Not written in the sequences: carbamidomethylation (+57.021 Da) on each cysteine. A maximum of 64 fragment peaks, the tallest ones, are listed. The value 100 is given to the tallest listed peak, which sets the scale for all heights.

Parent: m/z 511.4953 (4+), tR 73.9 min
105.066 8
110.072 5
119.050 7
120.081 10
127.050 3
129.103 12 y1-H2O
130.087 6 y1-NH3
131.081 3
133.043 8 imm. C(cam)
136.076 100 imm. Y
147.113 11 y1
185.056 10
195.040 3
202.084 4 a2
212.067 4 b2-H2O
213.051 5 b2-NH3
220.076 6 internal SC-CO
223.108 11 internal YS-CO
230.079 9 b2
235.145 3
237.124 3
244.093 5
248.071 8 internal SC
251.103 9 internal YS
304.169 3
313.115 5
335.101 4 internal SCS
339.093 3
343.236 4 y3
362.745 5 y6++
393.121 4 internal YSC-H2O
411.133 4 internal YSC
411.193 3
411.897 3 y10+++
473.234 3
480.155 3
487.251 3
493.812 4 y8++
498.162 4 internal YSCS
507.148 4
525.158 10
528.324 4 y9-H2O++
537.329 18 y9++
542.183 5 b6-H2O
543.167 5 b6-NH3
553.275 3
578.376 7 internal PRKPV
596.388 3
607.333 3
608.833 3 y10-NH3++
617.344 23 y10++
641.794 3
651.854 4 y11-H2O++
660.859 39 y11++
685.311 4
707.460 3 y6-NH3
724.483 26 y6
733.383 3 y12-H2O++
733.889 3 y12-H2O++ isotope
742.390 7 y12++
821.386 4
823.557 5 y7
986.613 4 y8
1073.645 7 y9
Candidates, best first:
1) DNGN[+0.9840]GTYSCSYVPRKPVK - 95%
PTMs: deamidation on N4
Elemental formula: C87H135N25O30S
Explained intensity: 77%
Protein match: Filamin-A (FLNA, P21333)
Position in protein: 725-742
Species: Homo sapiens
Measured neutral mass: 2041.952 Da

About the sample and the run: The biological material was derived from Homo sapiens. Experimental condition: material: cells; extract: HLA class I bound peptides (immunoprecipitation); fraction: SCX fraction 2. Fragmentation used: HCD.